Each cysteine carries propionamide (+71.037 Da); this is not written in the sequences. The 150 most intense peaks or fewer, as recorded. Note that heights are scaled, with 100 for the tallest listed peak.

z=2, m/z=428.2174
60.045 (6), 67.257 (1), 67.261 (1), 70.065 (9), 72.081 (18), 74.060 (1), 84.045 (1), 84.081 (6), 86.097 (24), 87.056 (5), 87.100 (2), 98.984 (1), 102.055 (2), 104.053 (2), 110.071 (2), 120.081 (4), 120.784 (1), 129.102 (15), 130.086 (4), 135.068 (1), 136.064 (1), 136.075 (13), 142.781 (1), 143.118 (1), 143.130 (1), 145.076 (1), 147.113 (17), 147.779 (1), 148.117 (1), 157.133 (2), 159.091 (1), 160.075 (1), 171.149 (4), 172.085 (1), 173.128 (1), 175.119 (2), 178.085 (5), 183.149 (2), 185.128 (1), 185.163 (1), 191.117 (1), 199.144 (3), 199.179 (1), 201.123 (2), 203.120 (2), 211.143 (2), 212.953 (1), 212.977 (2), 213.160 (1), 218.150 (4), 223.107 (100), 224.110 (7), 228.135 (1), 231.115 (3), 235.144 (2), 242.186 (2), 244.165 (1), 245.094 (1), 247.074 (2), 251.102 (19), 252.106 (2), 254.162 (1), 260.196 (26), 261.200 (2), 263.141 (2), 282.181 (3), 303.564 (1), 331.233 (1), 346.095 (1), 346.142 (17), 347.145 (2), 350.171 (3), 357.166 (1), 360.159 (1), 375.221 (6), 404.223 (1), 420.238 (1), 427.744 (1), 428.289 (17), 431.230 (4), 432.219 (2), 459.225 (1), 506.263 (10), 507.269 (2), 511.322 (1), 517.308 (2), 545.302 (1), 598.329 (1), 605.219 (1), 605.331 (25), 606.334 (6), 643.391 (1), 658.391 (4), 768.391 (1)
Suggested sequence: SYVMDIK (confidence 99%)
Mods: none
Formula: C38H62N8O12S
Precursor error: -0.6 ppm
Cleavages seen: 6 of 6
Residues whose order the peaks leave open: none
What each peak is: 60.045 = a(1), 72.081 = Imm-V, 84.081 = Imm-K-NH3, 86.097 = Imm-L/I, 87.100 = Imm-L/I iso1, 104.053 = Imm-M, 129.102 = y(1)-H2O, 130.086 = y(1)-NH3, 136.075 = Imm-Y, 147.113 = y(1), 148.117 = y(1) iso1, 203.120 = int VM-CO, 223.107 = a(2), 224.110 = a(2) iso1, 231.115 = int VM, 235.144 = int YV-CO, 242.186 = y(2)-H2O, 247.074 = int MD, 251.102 = b(2), 252.106 = b(2) iso1, 260.196 = y(2), 261.200 = y(2) iso1, 263.141 = int YV, 346.142 = int VMD, 347.145 = int VMD iso1, 350.171 = b(3), 360.159 = int MDI, 375.221 = y(3), 459.225 = int VMDI, 506.263 = y(4), 507.269 = y(4) iso1, 605.331 = y(5), 606.334 = y(5) iso1, 768.391 = y(6)

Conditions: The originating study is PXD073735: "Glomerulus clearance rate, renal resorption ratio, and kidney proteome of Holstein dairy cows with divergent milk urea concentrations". Sample species: Bos taurus. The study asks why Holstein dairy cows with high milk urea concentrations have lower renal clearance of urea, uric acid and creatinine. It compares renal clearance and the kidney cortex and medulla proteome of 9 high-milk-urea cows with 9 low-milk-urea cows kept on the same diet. The sample: strain: German Holstein; material: kidney cortex and medulla; medium: total mixed ration, 15% crude protein. Protein digestion was performed with trypsin. Acquired on Q Exactive HF.